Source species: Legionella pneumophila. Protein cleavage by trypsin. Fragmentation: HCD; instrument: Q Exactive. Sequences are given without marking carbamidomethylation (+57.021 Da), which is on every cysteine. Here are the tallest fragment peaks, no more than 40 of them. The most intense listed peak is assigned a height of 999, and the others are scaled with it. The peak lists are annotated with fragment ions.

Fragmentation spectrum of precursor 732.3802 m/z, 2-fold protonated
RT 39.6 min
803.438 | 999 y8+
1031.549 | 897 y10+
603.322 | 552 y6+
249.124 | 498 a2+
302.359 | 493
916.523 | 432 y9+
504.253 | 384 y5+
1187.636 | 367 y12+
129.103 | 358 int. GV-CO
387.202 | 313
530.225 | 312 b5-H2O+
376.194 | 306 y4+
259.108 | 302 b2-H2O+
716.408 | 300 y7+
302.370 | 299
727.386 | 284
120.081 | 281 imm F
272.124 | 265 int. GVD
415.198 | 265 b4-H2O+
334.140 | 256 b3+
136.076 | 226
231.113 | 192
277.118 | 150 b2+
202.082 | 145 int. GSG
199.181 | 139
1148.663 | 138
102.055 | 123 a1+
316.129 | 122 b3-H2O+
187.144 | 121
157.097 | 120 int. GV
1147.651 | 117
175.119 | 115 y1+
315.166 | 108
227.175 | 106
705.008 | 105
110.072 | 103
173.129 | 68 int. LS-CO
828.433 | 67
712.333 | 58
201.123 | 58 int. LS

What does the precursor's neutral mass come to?
1462.746 Da [(m/z − 1.00728) × 2].

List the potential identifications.
EFGVDLSLVQGSGR
Posterior probability: 99%